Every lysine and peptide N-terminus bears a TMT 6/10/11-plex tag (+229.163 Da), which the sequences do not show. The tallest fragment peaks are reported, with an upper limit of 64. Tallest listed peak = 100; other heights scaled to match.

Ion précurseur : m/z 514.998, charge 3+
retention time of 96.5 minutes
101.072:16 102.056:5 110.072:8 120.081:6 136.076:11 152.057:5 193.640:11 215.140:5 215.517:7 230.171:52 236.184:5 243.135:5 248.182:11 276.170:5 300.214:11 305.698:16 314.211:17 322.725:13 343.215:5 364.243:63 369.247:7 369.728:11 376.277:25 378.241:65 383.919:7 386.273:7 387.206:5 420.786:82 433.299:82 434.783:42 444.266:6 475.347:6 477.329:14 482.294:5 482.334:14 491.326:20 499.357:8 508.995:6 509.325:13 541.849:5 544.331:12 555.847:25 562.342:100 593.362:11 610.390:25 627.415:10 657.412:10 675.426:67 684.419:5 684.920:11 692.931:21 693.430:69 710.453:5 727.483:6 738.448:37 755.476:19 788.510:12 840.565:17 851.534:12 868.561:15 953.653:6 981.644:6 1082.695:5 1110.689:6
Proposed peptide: RIQQIIEGK
Match probability: 99%
Chemical formula: C63[13C]8H125N17[15N]2O18
Monoisotopic mass: 1541.9659 Da
Share of listed intensity explained: 66%
Cleavages seen: 8 of 8
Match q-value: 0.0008
Protein's organism: Homo sapiens
Order not fixed by the main ion series: none
Annotation: Imm-Q at 101.072, Imm-E at 102.056, b1++ at 193.640, int(IE-CO) at 215.140, cleaved tag at 230.171, int(IE) at 243.135, b3-NH3++ at 305.698, b3++ at 314.211, b4-NH3++ at 369.728, y1 at 376.277, b4++ at 378.241, b1 at 386.273, y2 at 433.299, b5++ at 434.783, b2-NH3 at 482.334, b6++ at 491.326, b2 at 499.357, parent-H2O+++ at 508.995, parent-NH3+++ at 509.325, y3-H2O at 544.331, b7++ at 555.847, y3 at 562.342, b3-NH3 at 610.390, b3 at 627.415, y4-H2O at 657.412, y4 at 675.426, a4 at 727.483, b4-NH3 at 738.448, b4 at 755.476, y5 at 788.510, a5 at 840.565, b5-NH3 at 851.534, b5 at 868.561, a6 at 953.653, b6 at 981.644, a7 at 1082.695, b7 at 1110.689

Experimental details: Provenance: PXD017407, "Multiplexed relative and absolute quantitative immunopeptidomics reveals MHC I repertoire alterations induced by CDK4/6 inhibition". Taxonomy: Homo sapiens. MHC class I peptides immunoprecipitated with heavy-labelled hipMHC standards added, size-exclusion filtered, TMT 6-plex labelled, SP3 cleanup; C18 trap and analytical capillary column, Q Exactive HF-X. Conditions of this sample: strain: SK-MEL-28; material: cultured cells; extract: MHC class I immunoprecipitated peptides. The protease here was trypsin. Precursors were fragmented using HCD.